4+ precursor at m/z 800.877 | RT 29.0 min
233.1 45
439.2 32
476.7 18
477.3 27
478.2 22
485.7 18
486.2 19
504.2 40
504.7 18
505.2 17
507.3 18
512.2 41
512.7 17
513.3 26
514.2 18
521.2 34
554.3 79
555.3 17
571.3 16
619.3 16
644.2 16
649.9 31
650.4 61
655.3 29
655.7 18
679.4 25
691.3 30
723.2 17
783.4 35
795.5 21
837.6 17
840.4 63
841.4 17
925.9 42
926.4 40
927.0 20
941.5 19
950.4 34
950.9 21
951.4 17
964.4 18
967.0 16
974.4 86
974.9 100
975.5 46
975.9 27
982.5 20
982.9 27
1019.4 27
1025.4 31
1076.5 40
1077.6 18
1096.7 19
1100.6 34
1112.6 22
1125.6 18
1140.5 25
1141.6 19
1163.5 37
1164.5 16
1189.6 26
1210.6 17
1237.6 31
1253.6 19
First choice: AHREM(ox)LESAVLPPEDMSQSGPSGSHPQGPR
Probability correct: 80%
Other contenders: AHREMLESAVLPPEDM(ox)SQSGPSGSHPQGPR (confidence 10%)
These differ only in where the modification sits.
Protein match: Ribosomal RNA processing protein 1 homolog B (RRP1B, Q14684)
Residues: 482-511
Observed mass: 3199.479 Da
Marked peaks, taking the likeliest candidate:
439.2 y4-H2O
486.2 b8^2
504.2 y15^3
521.2 b9^2
554.3 y5
555.3 y5 13C
649.9 y19^3
691.3 y6
837.6 b15-H2O^2 or b24^3
925.9 y18^2
974.9 y19^2
1019.4 y10
1076.5 y11
1077.6 y11 13C
1140.5 b10
1141.6 b10 13C
1163.5 y12
1164.5 y12 13C
1253.6 b11

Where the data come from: Organism: Homo sapiens. Sample conditions: strain: HEK293A; material: cells; genotype: co-transfected NTD-RRP1B and CTD-PP1g split TurboID; treatment: biotin labeling; time: 4 h biotin labeling; extract: streptavidin affinity purification, on-bead digestion. The digesting enzyme was trypsin. Data were collected with HCD fragmentation on LTQ Orbitrap. MS2 resolution: low (0.5 m/z tolerance).